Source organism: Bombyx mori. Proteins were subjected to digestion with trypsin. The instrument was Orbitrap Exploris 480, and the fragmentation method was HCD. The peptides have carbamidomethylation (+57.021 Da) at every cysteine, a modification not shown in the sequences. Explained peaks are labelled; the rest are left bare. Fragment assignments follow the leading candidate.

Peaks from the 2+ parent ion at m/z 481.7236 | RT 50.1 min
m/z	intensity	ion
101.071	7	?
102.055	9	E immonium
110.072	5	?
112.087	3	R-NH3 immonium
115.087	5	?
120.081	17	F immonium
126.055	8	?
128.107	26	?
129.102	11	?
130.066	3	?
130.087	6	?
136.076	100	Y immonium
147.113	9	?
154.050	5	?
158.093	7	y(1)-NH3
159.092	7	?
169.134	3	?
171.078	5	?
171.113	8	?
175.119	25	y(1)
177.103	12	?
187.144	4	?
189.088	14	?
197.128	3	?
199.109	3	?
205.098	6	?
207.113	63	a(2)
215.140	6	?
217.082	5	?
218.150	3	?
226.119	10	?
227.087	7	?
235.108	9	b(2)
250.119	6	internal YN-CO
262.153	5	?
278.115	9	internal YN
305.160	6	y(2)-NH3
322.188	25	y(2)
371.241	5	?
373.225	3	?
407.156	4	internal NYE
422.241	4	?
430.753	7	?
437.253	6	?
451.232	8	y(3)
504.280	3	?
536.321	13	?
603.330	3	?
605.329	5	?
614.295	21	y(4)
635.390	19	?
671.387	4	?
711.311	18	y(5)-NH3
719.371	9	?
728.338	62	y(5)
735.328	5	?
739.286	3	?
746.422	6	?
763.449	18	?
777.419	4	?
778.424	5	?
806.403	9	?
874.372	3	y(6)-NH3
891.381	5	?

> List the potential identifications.
AYNYEFR
ID confidence: very strong, 99%

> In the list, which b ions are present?
b2.

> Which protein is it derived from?
Purine nucleoside phosphorylase (101736818, A0A8R2ATW6), residues 202 to 208.

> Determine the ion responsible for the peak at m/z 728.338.
m/z 728.338 corresponds to y(5), i.e. the last 5 residues (NYEFR), charge 1+.

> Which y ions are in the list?
y1, y2, y3, y4 and y5.